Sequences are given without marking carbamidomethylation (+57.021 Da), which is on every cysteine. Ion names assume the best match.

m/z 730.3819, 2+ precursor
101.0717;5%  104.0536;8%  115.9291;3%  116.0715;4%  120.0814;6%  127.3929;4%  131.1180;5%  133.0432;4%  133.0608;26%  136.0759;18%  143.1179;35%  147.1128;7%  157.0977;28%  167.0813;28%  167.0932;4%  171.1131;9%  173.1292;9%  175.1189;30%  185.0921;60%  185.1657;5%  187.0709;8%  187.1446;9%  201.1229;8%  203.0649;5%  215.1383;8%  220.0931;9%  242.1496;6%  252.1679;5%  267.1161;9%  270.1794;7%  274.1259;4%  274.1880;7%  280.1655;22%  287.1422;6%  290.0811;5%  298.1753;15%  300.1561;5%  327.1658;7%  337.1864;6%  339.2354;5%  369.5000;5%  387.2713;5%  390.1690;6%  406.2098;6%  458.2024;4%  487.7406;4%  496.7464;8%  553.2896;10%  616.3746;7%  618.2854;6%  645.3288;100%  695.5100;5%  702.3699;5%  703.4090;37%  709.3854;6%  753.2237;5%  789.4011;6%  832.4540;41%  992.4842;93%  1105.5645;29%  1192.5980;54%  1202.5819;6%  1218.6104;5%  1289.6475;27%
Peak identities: 645.3288 [y11 2+], 992.4842 [y8], 185.0921 [int PS], 1192.5980 [y10], 832.4540 [y7], 703.4090 [y6], 143.1179 [a2], 175.1189 [y1], 1105.5645 [y9], 157.0977 [int PS-CO], 167.0813 [int PS-H2O], 1289.6475 [y11], 280.1655 [int IPS-H2O], 298.1753 [int IPS], 553.2896 [y9 2+], 173.1292 [int SI-CO], 171.1131 [b2], 201.1229 [int SI], 496.7464 [y8 2+], 274.1880 [y2], 616.3746 [y5], 242.1496 [int QI], 337.1864 [b4-H2O], 290.0811 [int CE], 387.2713 [y3], 101.0717 [imm. Q], 487.7406 [y8-H2O 2+], 133.0432 [imm. C(cam)]
Plausible peptides:
1. GIPSICESTQIVR (confidence 0.99)
Mods: only the fixed ones
Calculated mass: 1458.7501 Da
Mass error: -0.6 ppm
Explained intensity: 74%
Order taken from the database: G1-I2, T9-Q10

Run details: Proteins were proteolysed with trypsin. Acquisition: HCD on Q Exactive HF.